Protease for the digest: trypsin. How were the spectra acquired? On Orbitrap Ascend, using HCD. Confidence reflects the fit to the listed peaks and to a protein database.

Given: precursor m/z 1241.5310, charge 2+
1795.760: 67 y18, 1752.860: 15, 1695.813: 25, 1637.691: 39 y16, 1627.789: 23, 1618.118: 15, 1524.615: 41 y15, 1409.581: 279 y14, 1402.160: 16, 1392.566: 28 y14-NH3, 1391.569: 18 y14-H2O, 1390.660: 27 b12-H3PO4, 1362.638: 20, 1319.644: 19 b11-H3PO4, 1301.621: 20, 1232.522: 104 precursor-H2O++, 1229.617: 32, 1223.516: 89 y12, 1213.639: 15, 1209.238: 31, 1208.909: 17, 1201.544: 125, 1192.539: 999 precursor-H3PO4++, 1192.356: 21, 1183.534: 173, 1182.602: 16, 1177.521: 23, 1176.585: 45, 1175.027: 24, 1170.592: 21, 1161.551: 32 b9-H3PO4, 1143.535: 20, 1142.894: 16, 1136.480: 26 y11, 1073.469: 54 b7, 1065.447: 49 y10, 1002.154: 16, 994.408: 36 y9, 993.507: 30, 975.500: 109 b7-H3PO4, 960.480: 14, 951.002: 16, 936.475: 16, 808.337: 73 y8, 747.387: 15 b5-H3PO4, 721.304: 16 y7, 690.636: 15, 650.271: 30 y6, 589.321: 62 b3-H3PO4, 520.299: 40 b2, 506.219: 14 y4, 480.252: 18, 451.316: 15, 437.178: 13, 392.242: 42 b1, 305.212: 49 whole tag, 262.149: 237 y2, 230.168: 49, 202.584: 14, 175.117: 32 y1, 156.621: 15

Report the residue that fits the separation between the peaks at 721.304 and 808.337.
Observed 87.033, residue mass 87.032, matched to serine (S).

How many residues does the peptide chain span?
21 residues.

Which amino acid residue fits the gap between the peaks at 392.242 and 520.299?
The gap equals 128.057 and corresponds to glutamine (Q), which has a residue mass of 128.059.

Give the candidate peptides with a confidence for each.
(tmtpro)-SQS(ph)GTLDGESAAWSASGEDSR - confident, 98%

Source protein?
Tuberin (TSC2, P49815, Homo sapiens), residues 1418 to 1438.